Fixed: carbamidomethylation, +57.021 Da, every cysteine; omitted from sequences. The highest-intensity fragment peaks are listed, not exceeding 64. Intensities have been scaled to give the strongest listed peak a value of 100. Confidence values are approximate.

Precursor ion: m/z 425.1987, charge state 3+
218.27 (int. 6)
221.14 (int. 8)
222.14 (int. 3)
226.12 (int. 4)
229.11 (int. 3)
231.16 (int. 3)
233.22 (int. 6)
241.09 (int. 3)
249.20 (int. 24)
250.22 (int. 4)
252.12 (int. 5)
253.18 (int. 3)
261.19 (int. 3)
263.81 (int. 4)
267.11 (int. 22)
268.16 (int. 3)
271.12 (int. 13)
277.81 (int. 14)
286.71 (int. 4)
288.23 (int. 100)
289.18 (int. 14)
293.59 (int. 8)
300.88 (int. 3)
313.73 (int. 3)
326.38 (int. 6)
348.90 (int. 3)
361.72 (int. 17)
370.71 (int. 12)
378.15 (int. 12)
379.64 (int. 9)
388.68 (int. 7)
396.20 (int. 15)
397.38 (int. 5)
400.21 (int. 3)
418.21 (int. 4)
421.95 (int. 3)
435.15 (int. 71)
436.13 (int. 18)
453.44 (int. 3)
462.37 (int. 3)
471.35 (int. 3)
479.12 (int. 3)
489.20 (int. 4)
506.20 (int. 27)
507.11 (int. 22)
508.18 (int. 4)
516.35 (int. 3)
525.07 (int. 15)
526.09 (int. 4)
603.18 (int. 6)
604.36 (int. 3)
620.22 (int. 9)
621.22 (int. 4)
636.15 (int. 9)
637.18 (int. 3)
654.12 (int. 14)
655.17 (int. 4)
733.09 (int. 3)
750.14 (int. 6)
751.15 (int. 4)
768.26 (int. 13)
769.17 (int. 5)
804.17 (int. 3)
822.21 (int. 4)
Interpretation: EHEEENAFLR (0.99)
Modified residues: none
Formula: C54H80N16O20
Precursor error: +0.6 ppm
Matched intensity: 56%
Bonds covered: 7 of 9
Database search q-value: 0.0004
Source protein: Uncharacterized protein SufA (sufA, O32113)
Protein positions: 21-30
Stretches of unproven order: E1-H2, L9-R10
Labelled peaks:
267.11,b2
271.12,y2-NH3
288.23,y2
396.20,b3
397.38,b3+i
435.15,y3
436.13,y3+i
489.20,y4-NH3
506.20,y4
525.07,b4
526.09,b4+i
620.22,y5
621.22,y5+i
636.15,b5-H2O
637.18,b5-H2O+i
654.12,b5
655.17,b5+i
768.26,b6
769.17,b6+i

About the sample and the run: The material is from Bacillus subtilis subsp. subtilis NCIB 3610 = ATCC 6051 = DSM 10. The sample: strain: NCIB 3610; material: pellicle biofilm cells; time: 28 h. Digestion protease: trypsin. Fragmentation technique: HCD. Fragment m/z values are accurate only to about 0.5.